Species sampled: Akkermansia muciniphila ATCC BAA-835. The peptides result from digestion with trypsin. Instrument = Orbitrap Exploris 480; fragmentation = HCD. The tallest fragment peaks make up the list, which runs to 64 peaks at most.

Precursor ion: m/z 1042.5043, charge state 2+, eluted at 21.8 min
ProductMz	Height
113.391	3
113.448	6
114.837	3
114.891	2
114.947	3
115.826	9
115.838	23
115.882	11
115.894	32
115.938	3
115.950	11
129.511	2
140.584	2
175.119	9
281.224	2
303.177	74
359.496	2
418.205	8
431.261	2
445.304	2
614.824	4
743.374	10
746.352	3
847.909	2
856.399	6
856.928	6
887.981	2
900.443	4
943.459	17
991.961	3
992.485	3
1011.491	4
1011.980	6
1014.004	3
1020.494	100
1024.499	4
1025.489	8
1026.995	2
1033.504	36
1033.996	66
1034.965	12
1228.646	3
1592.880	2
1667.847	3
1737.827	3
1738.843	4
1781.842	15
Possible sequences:
#1 TPSSPEQENIVRQAEDGAR	very likely
Chemical formula: C84H138N28O34
Error: +0.5 ppm
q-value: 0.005
Precursor neutral mass: 2082.994 Da
Residues whose order the peaks leave open: T1-P2, S3-E6, Q7-E8, N9-R12, Q13-E15, G17-A18
Marked peaks: 303.177 -> y3, 1033.996 -> prec-NH3++, 1033.504 -> prec-H2O++, 943.459 -> y17++, 1781.842 -> b16, 743.374 -> y13++, 175.119 -> y1, 418.205 -> y4, 614.824 -> y11++, 746.352 -> y7, 1228.646 -> y11, 847.909 -> y15-NH3++